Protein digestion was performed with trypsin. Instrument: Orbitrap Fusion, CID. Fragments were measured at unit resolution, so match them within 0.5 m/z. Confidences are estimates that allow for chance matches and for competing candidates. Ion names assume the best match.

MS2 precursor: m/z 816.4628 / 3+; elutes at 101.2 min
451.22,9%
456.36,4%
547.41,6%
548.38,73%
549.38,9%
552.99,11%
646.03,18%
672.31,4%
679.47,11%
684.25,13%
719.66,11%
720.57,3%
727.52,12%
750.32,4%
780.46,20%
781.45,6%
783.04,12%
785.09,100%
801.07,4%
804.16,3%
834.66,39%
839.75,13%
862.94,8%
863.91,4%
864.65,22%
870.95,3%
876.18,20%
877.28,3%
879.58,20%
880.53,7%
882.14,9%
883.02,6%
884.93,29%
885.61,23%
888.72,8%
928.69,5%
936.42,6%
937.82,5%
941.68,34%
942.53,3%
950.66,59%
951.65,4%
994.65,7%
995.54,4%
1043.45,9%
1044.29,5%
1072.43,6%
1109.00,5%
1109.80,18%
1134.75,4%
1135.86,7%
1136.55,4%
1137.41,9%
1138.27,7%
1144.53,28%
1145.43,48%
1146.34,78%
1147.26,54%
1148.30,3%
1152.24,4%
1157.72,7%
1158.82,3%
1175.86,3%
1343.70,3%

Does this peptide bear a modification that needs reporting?
Yes, the peptide is modified: a TMTpro tag on the N-terminus, a TMTpro tag on K5 and a TMTpro tag on K14.

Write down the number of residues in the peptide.
14 residues in total.

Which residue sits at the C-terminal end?
That is lysine (K).

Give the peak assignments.
451.22 y1 +K(+304.21), 548.38 y2 +P, 679.47 y3 +M, 780.46 y4 +T, 879.58 y5 +V, 994.65 y6 +D, 1157.72 y7 +Y, 1343.70 y9 +GE, 888.72 y10^2+ +K(+304.21), 1043.45 y13^2+ +PNV, 552.99 b5^2+, 646.03 b7^2+ +GE, 727.52 b8^2+ +Y, 785.09 b9^2+ +D, 834.66 b10^2+ +V, 884.93 b11^2+ +T, 950.66 b12^2+ +M, 876.18 b11-H2O^2+, 941.68 b12-H2O^2+, 549.38 y2 13C, 781.45 y4 13C, 880.53 y5 13C, 995.54 y6 13C, 1158.82 y7 13C

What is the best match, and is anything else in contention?
(+304.21)-GPNVK(+304.21)GEYDVTMPK(+304.21) [confident, 99%]

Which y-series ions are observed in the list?
y1, y2, y3, y4, y5, y6, y7, y9, y10 and y13.